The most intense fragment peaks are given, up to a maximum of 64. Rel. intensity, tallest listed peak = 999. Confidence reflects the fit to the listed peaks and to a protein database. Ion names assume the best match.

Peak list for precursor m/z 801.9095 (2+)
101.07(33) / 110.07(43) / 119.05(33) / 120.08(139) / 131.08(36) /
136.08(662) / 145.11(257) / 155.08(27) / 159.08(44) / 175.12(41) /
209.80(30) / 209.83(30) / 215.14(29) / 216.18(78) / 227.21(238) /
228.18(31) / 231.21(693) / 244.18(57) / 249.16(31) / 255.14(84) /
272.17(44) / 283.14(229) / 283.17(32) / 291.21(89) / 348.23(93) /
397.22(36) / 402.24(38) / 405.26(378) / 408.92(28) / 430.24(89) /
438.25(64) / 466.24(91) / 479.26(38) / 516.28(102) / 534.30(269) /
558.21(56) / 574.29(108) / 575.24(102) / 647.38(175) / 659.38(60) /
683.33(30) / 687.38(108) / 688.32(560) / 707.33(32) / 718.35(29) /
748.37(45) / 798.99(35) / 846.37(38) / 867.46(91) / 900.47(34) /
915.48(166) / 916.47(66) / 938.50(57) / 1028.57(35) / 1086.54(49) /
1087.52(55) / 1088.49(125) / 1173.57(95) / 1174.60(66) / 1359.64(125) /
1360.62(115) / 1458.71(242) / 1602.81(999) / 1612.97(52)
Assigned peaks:
y1	175.12
y2	272.17
y5	575.24
y6	688.32
y10	1086.54
y11	1173.57
y13	1359.64
b1	244.18
b3	430.24
b5	574.29
b6	687.38
b8	915.48
b9	1028.57
y2-NH3	255.14
y5-NH3	558.21
a1	216.18
a3	402.24
a6	659.38
parent	1602.81
intact tag	145.11
ID: [+144.1021]-VGESGLIDLPGC[+45.9877]PR (confidence 0.99)
Modified residues: an iTRAQ 4-plex tag on the N-terminus and methylthio (MMTS) blocking on C12
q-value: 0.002
Specificity: one end was not made by the enzyme
Order not shown by the fragments: G2-E3, I7-D8, P10-C12

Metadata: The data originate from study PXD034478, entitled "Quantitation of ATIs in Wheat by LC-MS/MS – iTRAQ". The study covers Triticum aestivum and Triticum turgidum subsp. durum. Cleavage enzyme: trypsin. The data come from Q Exactive HF.